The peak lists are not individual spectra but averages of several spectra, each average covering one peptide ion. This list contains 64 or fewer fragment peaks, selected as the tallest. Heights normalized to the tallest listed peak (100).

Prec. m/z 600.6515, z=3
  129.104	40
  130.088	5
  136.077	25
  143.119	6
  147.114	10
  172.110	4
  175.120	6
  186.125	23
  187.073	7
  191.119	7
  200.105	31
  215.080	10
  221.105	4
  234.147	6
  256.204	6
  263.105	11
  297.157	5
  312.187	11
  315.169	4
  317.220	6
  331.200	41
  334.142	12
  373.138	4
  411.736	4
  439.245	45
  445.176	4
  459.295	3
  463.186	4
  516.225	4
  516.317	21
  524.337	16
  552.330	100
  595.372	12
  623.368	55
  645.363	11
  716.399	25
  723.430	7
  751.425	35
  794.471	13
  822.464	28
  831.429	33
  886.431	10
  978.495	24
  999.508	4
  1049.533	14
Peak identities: y1-H2O (129.10), y1-NH3 (130.09), y1 (147.11), AQ-CO internal (172.11), GK internal (186.13), DA internal (187.07), AQ internal (200.11), y2 (234.15), FD internal (263.11), EGK-H2O internal (297.16), b6++ (312.19), EGK internal (315.17), y3 (331.20), AFD internal (334.14), DAEG internal (373.14), b8++ (411.74), b4 (439.25), y4 (459.30), FDAE internal (463.19), y5 (516.32), a5 (524.34), b5 (552.33), a6 (595.37), b6 (623.37), y6 (645.36), y7 (716.40), a7 (723.43), b7 (751.43), a8 (794.47), b8 (822.46), y8 (831.43), y9 (978.50), y10 (1049.53)
Potential peptides:
  [Carbamidomethyl]-RGPAIAQAFDAEGKPSK: almost certain, 99%
Matched intensity: 88%
Bonds covered: 13 of 16
Protein match: Glycine--tRNA ligase beta subunit (glyS, P00961)
Taxon: Escherichia coli
Order taken from the database: R1-A4

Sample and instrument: Sample: Escherichia coli. The peptide ions were fragmented by HCD.